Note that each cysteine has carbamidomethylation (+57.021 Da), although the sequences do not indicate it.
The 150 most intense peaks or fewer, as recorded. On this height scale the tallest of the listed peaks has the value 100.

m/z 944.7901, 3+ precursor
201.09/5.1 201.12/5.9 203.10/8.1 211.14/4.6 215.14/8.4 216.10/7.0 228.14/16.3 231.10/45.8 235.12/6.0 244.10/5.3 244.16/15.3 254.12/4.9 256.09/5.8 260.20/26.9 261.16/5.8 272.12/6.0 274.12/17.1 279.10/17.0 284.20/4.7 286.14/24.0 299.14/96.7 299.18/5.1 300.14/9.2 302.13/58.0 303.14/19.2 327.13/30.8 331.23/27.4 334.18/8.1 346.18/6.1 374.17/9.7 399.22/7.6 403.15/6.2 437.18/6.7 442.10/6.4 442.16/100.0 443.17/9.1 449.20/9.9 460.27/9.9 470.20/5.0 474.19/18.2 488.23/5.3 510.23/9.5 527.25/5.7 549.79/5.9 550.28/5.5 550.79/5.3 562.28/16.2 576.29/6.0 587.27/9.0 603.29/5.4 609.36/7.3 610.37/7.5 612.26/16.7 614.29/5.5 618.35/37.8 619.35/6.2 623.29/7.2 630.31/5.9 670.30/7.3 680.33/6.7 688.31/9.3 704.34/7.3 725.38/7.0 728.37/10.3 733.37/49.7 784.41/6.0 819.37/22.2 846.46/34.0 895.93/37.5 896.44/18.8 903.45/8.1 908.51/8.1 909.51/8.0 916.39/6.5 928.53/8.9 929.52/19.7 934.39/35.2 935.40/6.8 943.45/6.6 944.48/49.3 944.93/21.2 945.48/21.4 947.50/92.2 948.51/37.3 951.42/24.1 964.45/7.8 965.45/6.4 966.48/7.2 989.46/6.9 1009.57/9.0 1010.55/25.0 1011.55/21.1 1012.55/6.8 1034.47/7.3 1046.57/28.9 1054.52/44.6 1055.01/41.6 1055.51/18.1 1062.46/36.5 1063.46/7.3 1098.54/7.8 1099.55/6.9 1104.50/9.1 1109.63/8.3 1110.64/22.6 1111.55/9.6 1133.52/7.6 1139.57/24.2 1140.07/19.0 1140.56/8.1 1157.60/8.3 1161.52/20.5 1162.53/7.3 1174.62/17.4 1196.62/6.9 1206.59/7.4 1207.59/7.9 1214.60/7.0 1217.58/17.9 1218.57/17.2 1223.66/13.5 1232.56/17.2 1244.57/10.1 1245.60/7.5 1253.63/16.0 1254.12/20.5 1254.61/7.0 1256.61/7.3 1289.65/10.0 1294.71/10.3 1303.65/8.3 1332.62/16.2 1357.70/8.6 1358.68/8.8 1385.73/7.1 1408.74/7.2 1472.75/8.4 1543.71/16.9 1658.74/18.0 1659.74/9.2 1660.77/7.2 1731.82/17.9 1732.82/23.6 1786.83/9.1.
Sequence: YYDLGLPYRDATDDQVTIDSAEAIK
Conf.: confident
Molecular formula: C125H190N30O45
Bond coverage: 16 of 24
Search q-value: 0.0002
Source protein: Isocitrate dehydrogenase [NADP] (DPMN_020982, A0A9D4NM55)
Precursor neutral mass: 2831.348 Da
Order not fixed by the main ion series: P7-D10, A11-D13, S20-A21, I24-K25
Fragment annotation:
ion	m/z
int. AE	201.09
int. VT	201.12
int. LP	211.14
int. TI	215.14
int. QV	228.14
y2	260.20
int. AEA	272.12
int. YD	279.10
int. LGL	284.20
int. DLG	286.14
a2	299.14
a2 M+1	300.14
b2	327.13
y3	331.23
int. DLGL	399.22
int. DATD	403.15
b3	442.16
b3 M+1	443.17
int. YDLG	449.20
y4	460.27
b9-H2O++	562.28
int. PYRDA	603.29
b5	612.26
y6	618.35
y6 M+1	619.35
int. PYRDAT	704.34
y7	733.37
y8	846.46
y9	947.50
y9 M+1	948.51
y10	1046.57
y19++	1054.52
y19++ M+1	1055.01
y19++ M+2	1055.51
y21++	1139.57
y21++ M+1	1140.07
y11-NH3	1157.60
y11	1174.62
y23++	1253.63
y23++ M+1	1254.12
y23++ M+2	1254.61
b10	1256.61
y12	1289.65
b13	1543.71
b14	1658.74
b14 M+1	1659.74
b15	1786.83

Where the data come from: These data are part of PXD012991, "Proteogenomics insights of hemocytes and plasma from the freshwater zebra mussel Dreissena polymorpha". Taxonomy: Dreissena polymorpha. Peptides were generated by digestion with trypsin. For these measurements the instrument was Q Exactive.